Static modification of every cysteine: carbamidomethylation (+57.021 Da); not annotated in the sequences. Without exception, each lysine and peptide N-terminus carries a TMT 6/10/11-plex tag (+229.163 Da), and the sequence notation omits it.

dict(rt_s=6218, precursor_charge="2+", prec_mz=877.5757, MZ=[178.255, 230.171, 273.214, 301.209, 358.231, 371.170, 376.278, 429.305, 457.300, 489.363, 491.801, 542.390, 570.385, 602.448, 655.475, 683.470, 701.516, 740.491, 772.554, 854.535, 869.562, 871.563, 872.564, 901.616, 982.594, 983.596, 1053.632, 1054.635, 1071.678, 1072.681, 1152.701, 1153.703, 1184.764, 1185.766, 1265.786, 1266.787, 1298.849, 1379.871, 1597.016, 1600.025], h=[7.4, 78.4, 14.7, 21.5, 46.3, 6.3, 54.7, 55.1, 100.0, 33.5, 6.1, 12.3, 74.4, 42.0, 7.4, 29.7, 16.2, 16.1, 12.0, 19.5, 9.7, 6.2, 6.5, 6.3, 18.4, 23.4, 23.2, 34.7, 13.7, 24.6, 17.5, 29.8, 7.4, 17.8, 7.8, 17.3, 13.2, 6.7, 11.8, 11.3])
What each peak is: whole tag at 230.17 | a1 at 273.21 | b1 at 301.21 | b2 at 358.23 | internal-GNQA at 371.17 | y1 at 376.28 | a3 at 429.31 | b3 at 457.30 | y2 at 489.36 | a4 at 542.39 | b4 at 570.39 | y3 at 602.45 | a5 at 655.48 | b5 at 683.47 | y4 at 701.52 | b6 at 740.49 | y5 at 772.55 | b7 at 854.54 | b8 at 982.59 | b9 at 1053.63 | y8 at 1071.68 | b10 at 1152.70 | y9 at 1184.76 | b11 at 1265.79
Rank 1: AGVILGNQAVLLK
Match confidence: secure
Formula: C75[13C]8H146N18[15N]2O20
Calculated mass: 1753.1231 Da
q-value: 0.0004
Measured neutral mass: 1753.137 Da

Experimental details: Taxon: Desulfitobacterium hafniense DCB-2. The sample: strain: DCB-2; material: cells; extract: OFF-Gel peptide fraction; fraction: 12. Proteolytic enzyme: trypsin. Acquired on Orbitrap Fusion Lumos with HCD.